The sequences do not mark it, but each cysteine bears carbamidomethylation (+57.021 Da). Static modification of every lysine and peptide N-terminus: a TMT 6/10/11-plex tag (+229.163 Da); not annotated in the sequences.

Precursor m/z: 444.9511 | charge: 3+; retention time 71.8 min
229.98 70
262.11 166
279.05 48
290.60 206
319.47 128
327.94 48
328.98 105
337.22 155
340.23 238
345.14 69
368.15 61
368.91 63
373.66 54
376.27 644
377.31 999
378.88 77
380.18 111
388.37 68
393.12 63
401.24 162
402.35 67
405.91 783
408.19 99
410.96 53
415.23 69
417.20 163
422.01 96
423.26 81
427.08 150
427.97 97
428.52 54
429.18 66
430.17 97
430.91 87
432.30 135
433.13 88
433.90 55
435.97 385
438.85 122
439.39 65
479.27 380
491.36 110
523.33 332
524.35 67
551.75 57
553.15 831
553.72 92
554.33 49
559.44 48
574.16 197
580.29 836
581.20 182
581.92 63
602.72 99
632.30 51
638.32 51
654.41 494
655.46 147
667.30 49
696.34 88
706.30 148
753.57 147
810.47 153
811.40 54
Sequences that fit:
- VEVPVGFK, confident, 99%
Precursor mass error: +7.2 ppm
Backbone bonds with an ion: 4 of 7
Taxon: Escherichia coli
Matched peaks: y1 at 376.27 | y2 at 523.33 | y3 at 580.29 | y4^2 at 340.23 | b4 at 654.41 | b5 at 753.57 | b5^2 at 377.31 | b6 at 810.47 | b6^2 at 405.91 | b7^2 at 479.27 | y2+i at 524.35 | y3+i at 581.20 | b4+i at 655.46 | b6+i at 811.40

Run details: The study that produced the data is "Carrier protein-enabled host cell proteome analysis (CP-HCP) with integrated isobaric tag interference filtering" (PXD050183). Organism of origin: Escherichia coli. The proteins had been digested by trypsin. The spectra come from Orbitrap Fusion, and fragmentation was by CID. MS2 resolution: low (0.5 m/z tolerance).